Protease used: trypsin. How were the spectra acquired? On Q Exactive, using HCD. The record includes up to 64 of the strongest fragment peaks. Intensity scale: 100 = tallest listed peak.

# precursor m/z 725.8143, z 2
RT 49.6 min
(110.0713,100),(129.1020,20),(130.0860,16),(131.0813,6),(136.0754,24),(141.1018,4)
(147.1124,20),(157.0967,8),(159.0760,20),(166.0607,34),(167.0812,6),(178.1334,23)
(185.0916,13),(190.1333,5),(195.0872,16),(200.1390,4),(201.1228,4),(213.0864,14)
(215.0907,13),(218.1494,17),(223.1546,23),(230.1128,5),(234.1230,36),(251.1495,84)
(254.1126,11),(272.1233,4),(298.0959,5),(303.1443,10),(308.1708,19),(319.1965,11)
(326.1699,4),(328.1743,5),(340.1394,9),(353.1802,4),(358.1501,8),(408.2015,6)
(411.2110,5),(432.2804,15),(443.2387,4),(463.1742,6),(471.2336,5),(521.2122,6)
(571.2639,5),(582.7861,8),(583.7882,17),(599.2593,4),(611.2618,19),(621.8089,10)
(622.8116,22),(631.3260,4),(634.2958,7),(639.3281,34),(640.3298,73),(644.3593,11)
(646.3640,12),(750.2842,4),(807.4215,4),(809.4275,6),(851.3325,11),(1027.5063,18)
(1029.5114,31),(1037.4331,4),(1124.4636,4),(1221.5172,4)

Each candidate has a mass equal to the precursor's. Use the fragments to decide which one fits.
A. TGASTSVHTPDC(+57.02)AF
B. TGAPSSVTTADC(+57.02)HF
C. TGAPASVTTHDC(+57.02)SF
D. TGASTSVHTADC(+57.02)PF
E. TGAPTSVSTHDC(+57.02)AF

Candidate B.

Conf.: 99%
Labelled peaks:
mz,ion
110.0713,Imm-H
159.0760,b2+
611.2618,y11++
851.3325,y7+
254.1126,internal PSS-H2O
303.1443,y2+
463.1742,y3+
131.0813,a2+
230.1128,b3+
1037.4331,y9+
1221.5172,y11+
272.1233,internal PSS
750.2842,y6+
1124.4636,y10+